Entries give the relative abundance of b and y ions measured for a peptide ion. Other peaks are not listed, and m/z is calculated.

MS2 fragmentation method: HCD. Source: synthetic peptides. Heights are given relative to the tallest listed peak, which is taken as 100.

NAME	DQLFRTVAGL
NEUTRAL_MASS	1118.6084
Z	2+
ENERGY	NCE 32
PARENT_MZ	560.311
peak_mz,intensity,Ion
189.123,25.0,y2
244.093,45.0,b2
260.160,3.0,y3
357.177,7.0,b3
381.201,7.0,b6^2
430.735,6.0,b7^2
466.253,9.0,b8^2
616.378,7.0,y6
660.346,3.0,b5
761.394,13.0,b6
763.446,29.0,y7
860.462,22.0,b7
876.530,47.0,y8
931.500,100.0,b8

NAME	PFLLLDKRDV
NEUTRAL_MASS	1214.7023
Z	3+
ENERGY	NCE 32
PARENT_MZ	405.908
peak_mz,intensity,Ion
118.086,7.0,y1
245.128,50.0,b2
259.158,7.0,y4^2
316.672,6.0,y5^2
358.213,52.0,b3
373.214,19.0,y6^2
389.214,18.0,y3
429.756,24.0,y7^2
471.297,12.0,b4
486.298,12.0,y8^2
517.309,100.0,y4
559.832,14.0,y9^2
632.336,68.0,y5
745.420,66.0,y6
858.504,55.0,y7
971.588,8.0,y8

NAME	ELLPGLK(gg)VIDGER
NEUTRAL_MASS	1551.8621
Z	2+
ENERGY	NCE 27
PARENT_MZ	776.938
peak_mz,intensity,Ion
243.134,14.0,b2
356.218,3.0,b3
361.183,5.0,y3
476.210,2.0,y4
510.292,2.0,b5
589.294,3.0,y5
599.333,100.0,y10^2
623.376,1.0,b6
655.875,15.0,y11^2
688.362,4.0,y6
930.500,4.0,y7
1043.584,1.0,y8
1100.606,3.0,y9
1197.659,25.0,y10
1310.743,1.0,y11

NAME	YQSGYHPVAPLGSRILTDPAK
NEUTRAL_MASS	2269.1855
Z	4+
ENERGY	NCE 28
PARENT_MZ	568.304
peak_mz,intensity,Ion
147.113,8.0,y1
218.150,2.0,y2
292.129,24.0,b2
315.203,51.0,y3
379.161,1.0,b3
417.182,4.0,b7^2
423.250,1.0,y12^3
512.303,9.0,y15^3
529.304,1.0,y10^2
557.990,5.0,y16^3
631.351,4.0,y18^3
634.372,8.0,y12^2
652.671,3.0,b18^3
660.362,100.0,y19^3
669.891,9.0,y13^2
703.048,13.0,y20^3
719.425,2.0,y14^2
736.305,4.0,b6
767.951,30.0,y15^2
836.481,2.0,y16^2
918.012,1.0,y17^2
978.502,3.0,b18^2

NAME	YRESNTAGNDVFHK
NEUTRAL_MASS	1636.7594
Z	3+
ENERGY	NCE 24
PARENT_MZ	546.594
peak_mz,intensity,Ion
147.113,9.0,y1
265.658,4.0,y4^2
284.172,10.0,y2
320.172,2.0,b2
323.171,2.0,y5^2
325.648,4.0,b5^2
376.172,34.0,b6^2
380.193,10.0,y6^2
408.704,29.0,y7^2
411.691,16.0,b7^2
431.240,12.0,y3
440.201,5.0,b8^2
444.222,17.0,y8^2
494.746,8.0,y9^2
497.223,3.0,b9^2
530.309,11.0,y4
536.246,3.0,b4
554.736,9.0,b10^2
604.271,4.0,b11^2
645.336,14.0,y5
650.289,21.0,b5
746.334,11.0,b13^2
751.337,43.0,b6
759.378,17.0,y6
816.400,100.0,y7
822.374,17.0,b7
879.396,8.0,b8
887.437,20.0,y8
988.485,2.0,y9
993.438,1.0,b9
1108.465,4.0,b10